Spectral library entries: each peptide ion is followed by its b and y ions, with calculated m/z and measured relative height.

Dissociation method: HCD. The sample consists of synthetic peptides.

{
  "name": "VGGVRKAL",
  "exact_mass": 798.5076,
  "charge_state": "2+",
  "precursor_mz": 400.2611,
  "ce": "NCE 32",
  "data": [[132.102, 5, "y1"], [157.097, 6, "b2"], [203.139, 2, "y2"], [214.119, 2, "b3"], [322.216, 5, "y6(2+)"], [331.234, 2, "y3"], [334.714, 5, "b7(2+)"], [350.727, 26, "y7(2+)"], [469.288, 1, "b5"], [487.335, 3, "y4"], [586.404, 2, "y5"], [597.383, 5, "b6"], [643.425, 18, "y6"], [668.420, 2, "b7"], [700.446, 100, "y7"]]
}

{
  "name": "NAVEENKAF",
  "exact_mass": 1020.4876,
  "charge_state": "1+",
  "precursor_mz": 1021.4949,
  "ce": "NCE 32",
  "data": [[186.087, 43, "b2"], [285.156, 100, "b3"], [365.218, 29, "y3"], [414.198, 34, "b4"], [479.261, 28, "y4"], [543.241, 32, "b5"], [608.304, 17, "y5"], [856.416, 73, "b8"]]
}

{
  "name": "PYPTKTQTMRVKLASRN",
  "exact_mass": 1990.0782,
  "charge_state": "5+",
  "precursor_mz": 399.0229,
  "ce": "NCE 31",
  "data": [[133.061, 14, "y1"], [224.119, 2, "y4(2+)"], [261.123, 46, "b2"], [289.162, 5, "y2"], [376.194, 66, "y3"], [392.561, 5, "y10(3+)"], [435.247, 5, "y11(3+)"], [447.231, 100, "y4"], [468.930, 14, "y12(3+)"], [511.628, 20, "y13(3+)"], [537.814, 32, "y9(2+)"], [539.304, 16, "b14(3+)"], [545.310, 48, "y14(3+)"], [560.315, 29, "y5"], [577.661, 45, "y15(3+)"], [588.338, 62, "y10(2+)"], [652.367, 29, "y11(2+)"], [702.891, 89, "y12(2+)"], [766.938, 14, "y13(2+)"], [817.462, 18, "y14(2+)"]]
}

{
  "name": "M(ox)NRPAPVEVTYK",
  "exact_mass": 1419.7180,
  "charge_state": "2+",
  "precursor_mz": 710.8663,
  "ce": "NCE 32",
  "data": [[147.113, 72, "y1"], [310.176, 94, "y2"], [342.168, 9, "b6(2+)"], [391.703, 16, "b7(2+)"], [411.224, 62, "y3"], [418.187, 16, "b3"], [456.224, 53, "b8(2+)"], [505.758, 19, "b9(2+)"], [510.292, 34, "y4"], [556.282, 22, "b10(2+)"], [586.277, 28, "b5"], [637.349, 3, "y11(2+)"], [639.335, 9, "y5"], [782.398, 34, "b7"], [835.456, 9, "y7"], [911.440, 100, "b8"], [1003.546, 34, "y9"], [1010.509, 41, "b9"], [1111.556, 53, "b10"], [1274.620, 16, "b11"]]
}

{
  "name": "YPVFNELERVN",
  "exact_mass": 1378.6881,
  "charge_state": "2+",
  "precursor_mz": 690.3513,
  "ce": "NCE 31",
  "data": [[261.123, 38, "b2"], [360.192, 17, "b3"], [388.230, 6, "y3"], [517.273, 12, "y4"], [574.790, 7, "b9(2+)"], [608.820, 33, "y10(2+)"], [630.357, 16, "y5"], [759.400, 16, "y6"], [873.442, 51, "y7"], [992.472, 20, "b8"], [1020.511, 100, "y8"], [1119.579, 48, "y9"], [1216.632, 13, "y10"]]
}

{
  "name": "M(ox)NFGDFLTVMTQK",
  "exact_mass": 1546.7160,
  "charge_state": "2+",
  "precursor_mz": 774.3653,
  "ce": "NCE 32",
  "data": [[147.113, 23, "y1"], [262.086, 100, "b2"], [275.171, 15, "y2"], [376.219, 50, "y3"], [409.154, 51, "b3"], [466.175, 6, "b4"], [507.260, 59, "y4"], [581.202, 12, "b5"], [606.328, 29, "y5"], [707.376, 53, "y6"], [820.460, 26, "y7"], [967.528, 26, "y8"], [1082.555, 14, "y9"], [1139.577, 59, "y10"], [1286.645, 23, "y11"]]
}